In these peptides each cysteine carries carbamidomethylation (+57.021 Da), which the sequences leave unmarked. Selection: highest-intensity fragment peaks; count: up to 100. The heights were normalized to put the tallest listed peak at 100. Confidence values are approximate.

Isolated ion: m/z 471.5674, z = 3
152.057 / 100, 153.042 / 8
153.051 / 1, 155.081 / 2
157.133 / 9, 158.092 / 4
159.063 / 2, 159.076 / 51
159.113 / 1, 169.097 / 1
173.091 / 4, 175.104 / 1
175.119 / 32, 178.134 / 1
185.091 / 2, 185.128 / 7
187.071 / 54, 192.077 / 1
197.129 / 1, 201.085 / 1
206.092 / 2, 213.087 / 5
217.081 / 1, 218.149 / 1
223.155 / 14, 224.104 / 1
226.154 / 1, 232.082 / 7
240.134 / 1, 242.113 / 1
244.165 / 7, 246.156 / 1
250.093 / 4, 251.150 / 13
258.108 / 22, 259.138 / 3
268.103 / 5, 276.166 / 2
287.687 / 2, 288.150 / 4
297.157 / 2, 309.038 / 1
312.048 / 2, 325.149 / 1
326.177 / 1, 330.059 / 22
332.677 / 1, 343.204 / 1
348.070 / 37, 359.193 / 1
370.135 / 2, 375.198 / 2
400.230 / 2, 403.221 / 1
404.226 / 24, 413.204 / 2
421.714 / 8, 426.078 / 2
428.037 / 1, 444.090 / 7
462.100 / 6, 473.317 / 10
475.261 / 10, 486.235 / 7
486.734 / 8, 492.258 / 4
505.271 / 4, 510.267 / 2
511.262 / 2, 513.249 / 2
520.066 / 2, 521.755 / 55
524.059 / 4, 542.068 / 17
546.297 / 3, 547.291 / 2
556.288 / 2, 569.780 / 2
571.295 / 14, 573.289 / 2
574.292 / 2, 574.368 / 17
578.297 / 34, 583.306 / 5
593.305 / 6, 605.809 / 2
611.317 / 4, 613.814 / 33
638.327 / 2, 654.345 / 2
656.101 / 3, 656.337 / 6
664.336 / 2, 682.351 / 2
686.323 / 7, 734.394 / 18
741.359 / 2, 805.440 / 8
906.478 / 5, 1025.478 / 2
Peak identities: 175.119 y1, 246.156 y2, 400.230 y4, 571.295 y6, 686.323 y7, 421.714 y8++, 486.235 y9++, 521.755 y10++, 578.297 y11++, 613.814 y12++, 187.071 b2, 258.108 b3, 158.092 y1-NH3, 413.204 y8-NH3++, 1025.478 y10-NH3, 569.780 y11-NH3++, 159.076 a2, 155.081 GP internal, 157.133 AI-CO internal, 169.097 PA internal, 173.091 AE-CO internal, 185.128 AI internal, 201.085 AE internal, 486.734 y9++ iso1
Interpretation: DAAIAERDGNGPAR
Probability correct: 99%
Chemical formula: C56H93N21O22
Theoretical neutral mass: 1411.6804 Da
Mass error: -0.0 ppm
Intensity explained: 44%
Backbone bonds with an ion: 10 of 13
Protein: Aminomethyl transferase family protein (SPO0564, Q5LVY1)
Residues: 702-715
Organism: Ruegeria pomeroyi
Measured neutral mass: 1411.680 Da

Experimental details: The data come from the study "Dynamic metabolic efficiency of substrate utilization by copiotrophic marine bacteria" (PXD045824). Species in the dataset: Alteromonas macleodii and Ruegeria pomeroyi DSS-3. The sample: strain: DSS-3; material: cells; medium: glucose + acetate. Enzyme: trypsin. Spectrometer: Orbitrap Fusion.